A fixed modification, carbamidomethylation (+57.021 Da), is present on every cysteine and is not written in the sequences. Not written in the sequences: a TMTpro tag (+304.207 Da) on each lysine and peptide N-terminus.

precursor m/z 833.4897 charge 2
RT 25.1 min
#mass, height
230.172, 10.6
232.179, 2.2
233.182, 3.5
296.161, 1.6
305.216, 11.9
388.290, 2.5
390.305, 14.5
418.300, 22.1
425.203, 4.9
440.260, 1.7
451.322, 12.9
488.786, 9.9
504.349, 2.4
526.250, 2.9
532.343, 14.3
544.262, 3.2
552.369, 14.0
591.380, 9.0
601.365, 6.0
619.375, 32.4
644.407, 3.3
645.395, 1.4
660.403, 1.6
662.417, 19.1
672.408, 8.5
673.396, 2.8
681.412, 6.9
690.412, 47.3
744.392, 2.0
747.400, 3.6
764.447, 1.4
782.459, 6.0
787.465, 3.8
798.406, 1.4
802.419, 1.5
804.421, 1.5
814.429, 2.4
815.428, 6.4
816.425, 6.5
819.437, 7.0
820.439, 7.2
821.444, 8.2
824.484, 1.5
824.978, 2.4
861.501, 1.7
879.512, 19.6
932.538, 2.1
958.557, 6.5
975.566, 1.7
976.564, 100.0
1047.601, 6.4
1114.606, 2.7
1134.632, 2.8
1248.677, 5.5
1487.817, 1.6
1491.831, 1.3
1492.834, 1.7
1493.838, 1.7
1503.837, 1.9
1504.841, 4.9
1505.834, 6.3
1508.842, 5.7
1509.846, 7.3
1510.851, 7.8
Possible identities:
1. INSAPPTETK [0.99]
Modifications: only the fixed ones
Calculated mass: 1664.9594 Da
Precursor error: +3.2 ppm
Explained intensity: 77%
Cleavages seen: 9 of 9
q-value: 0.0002
Fragment annotation: 296.161 -> internal PPT | 305.216 -> intact tag | 390.305 -> a1 | 418.300 -> b1 | 425.203 -> internal PPTE | 440.260 -> y5^2 | 451.322 -> y1 | 488.786 -> y6^2 | 504.349 -> a2 | 526.250 -> internal PPTET | 532.343 -> b2 | 552.369 -> y2 | 591.380 -> a3 | 601.365 -> b3-H2O | 619.375 -> b3 | 662.417 -> a4 | 672.408 -> b4-H2O | 681.412 -> y3 | 690.412 -> b4 | 764.447 -> y4-H2O | 782.459 -> y4 | 787.465 -> b5 | 824.484 -> precursor-H2O^2 | 824.978 -> precursor-NH3^2 | 861.501 -> y5-H2O | 879.512 -> y5 | 958.557 -> y6-H2O | 976.564 -> y6 | 1047.601 -> y7 | 1114.606 -> b8 | 1134.632 -> y8 | 1248.677 -> y9

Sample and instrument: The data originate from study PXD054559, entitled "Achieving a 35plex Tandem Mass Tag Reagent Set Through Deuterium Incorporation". Origin (species): Homo sapiens. Recorded for this sample: material: cells. Digestion: trypsin. Spectra were acquired by HCD fragmentation.